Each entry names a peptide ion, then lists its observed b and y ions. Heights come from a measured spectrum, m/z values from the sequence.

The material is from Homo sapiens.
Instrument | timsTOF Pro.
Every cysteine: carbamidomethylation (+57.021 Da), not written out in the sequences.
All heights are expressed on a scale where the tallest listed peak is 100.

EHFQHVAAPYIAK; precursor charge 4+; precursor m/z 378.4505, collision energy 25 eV
218.15 = 97 [y2]; 267.11 = 54 [b2]; 331.23 = 50 [y3]; 340.15 = 83 [b5++]
389.69 = 72 [b6++]; 414.18 = 59 [b3]; 425.20 = 89 [b7++]; 494.30 = 78 [y4]
542.24 = 42 [b4]; 679.29 = 100 [b5]; 849.40 = 59 [b7]

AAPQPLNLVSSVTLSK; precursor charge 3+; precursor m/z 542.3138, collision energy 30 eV
368.19 = 36 [b4]; 448.28 = 22 [y4]; 465.25 = 83 [b5]; 524.31 = 19 [y10++]
547.34 = 35 [y5]; 629.37 = 48 [y12++]; 634.38 = 41 [y6]; 692.37 = 39 [b7]
721.41 = 100 [y7]; 777.45 = 11 [y15++]; 805.46 = 15 [b8]; 820.48 = 11 [y8]
1047.60 = 26 [y10]

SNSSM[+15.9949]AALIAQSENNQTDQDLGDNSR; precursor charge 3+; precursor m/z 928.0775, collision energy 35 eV
376.15 = 54 [b4]; 523.18 = 34 [b5]; 548.24 = 100 [y5]; 594.22 = 54 [b6]
661.33 = 80 [y6]; 665.26 = 52 [b7]; 738.82 = 92 [y13++]; 776.35 = 40 [y7]
778.34 = 52 [b8]; 803.34 = 56 [y14++]; 891.42 = 63 [b9]; 904.41 = 24 [y8]
910.89 = 37 [y16++]; 946.40 = 67 [y17++]; 962.46 = 52 [b10]; 1002.95 = 91 [y18++]
1019.44 = 28 [y9]; 1059.49 = 43 [y19++]; 1090.52 = 52 [b11]; 1095.01 = 82 [y20++]
1120.49 = 29 [y10]; 1177.55 = 32 [b12]; 1248.55 = 21 [y11]; 1362.59 = 46 [y12]

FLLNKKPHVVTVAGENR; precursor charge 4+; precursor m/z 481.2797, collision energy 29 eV
289.16 = 36 [y2]; 418.20 = 7 [y3]; 475.23 = 34 [y4]; 489.80 = 19 [b8++]
539.33 = 25 [b9++]; 546.26 = 100 [y5]; 588.87 = 24 [b10++]; 616.38 = 21 [b5]
639.39 = 12 [b11++]; 645.33 = 22 [y6]; 744.48 = 8 [b6]; 746.38 = 20 [y7]
845.45 = 24 [y8]

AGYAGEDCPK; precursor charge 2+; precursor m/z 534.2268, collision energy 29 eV
292.13 = 46 [b3]; 363.17 = 53 [b4]; 404.20 = 82 [y3]; 420.19 = 57 [b5]
519.22 = 50 [y4]; 648.27 = 55 [y5]; 705.29 = 100 [y6]; 776.32 = 68 [y7]
939.39 = 43 [y8]

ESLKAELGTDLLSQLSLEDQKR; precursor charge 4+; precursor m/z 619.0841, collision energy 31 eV
386.22 = 100 [b7++]; 431.27 = 70 [y3]; 438.23 = 46 [y7++]; 529.30 = 37 [b5]
546.30 = 30 [y4]; 602.32 = 57 [y10++]; 658.34 = 87 [b6]; 658.86 = 58 [y11++]
675.34 = 60 [y5]; 771.42 = 52 [b7]; 788.43 = 35 [y6]; 828.45 = 37 [b8]
875.46 = 21 [y7]; 988.54 = 41 [y8]; 1044.52 = 19 [b10]; 1116.60 = 5 [y9]
1157.60 = 14 [b11]

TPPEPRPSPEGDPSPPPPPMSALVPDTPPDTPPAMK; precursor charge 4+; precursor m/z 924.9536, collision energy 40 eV
425.20 = 29 [b4]; 477.24 = 76 [y9++]; 543.30 = 24 [y5]; 630.80 = 100 [b12++]
633.81 = 71 [y12++]; 644.34 = 91 [y6]; 775.40 = 24 [y15++]; 818.92 = 47 [y16++]
856.42 = 37 [y8]; 916.94 = 16 [b18++]; 953.48 = 55 [y9]; 1074.51 = 22 [b21++]
1110.03 = 75 [b22++]; 1266.60 = 39 [y12]; 1444.67 = 44 [b14]